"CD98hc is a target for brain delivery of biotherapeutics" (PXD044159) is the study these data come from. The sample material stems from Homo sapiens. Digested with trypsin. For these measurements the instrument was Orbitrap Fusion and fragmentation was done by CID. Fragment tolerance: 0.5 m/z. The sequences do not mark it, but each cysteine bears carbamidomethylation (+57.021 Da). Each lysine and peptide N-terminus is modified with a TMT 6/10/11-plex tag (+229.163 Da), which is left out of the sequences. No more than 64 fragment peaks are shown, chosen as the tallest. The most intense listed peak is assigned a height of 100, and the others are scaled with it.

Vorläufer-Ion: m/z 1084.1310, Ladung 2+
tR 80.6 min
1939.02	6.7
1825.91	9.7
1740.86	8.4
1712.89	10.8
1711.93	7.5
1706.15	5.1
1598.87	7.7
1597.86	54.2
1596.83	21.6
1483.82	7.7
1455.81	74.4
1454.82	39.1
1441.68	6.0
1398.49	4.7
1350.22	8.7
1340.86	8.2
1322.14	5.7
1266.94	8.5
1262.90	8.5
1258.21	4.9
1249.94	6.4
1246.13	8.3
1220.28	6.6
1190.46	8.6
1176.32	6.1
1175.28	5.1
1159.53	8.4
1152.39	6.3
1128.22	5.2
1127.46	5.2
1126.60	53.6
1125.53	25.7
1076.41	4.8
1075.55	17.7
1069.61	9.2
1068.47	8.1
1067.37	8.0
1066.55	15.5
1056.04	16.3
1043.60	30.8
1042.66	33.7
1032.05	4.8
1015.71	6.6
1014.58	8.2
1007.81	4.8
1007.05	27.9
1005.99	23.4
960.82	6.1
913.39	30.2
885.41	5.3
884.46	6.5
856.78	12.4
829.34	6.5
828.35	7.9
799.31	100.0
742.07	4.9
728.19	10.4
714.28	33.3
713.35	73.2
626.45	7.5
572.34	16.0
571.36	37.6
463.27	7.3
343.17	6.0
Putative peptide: IIDNKPSIDSYSK (very strong)
Formula: C89[13C]12H166N19[15N]3O29
Mass error: -1.4 ppm
Share of listed intensity explained: 46%
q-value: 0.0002
Source protein: ATP-dependent translocase ABCB1 (ABCB1, P08183)
Protein's organism: Homo sapiens
Residues whose order the peaks leave open: P6-I8, S12-K13
Peak annotations: b1 = 343.17; y2 = 463.27; b3 = 571.36; b3 13C = 572.34; y3 = 626.45; y4 = 713.35; y4 13C = 714.28; b9^2 = 728.19; y9^2 = 742.07; y10^2 = 799.31; y5 = 828.35; y11^2 = 856.78; y12^2 = 913.39; a5 = 1014.58; b5 = 1042.66; y8 = 1125.53; b9 = 1454.82; y10 = 1596.83; y11 = 1711.93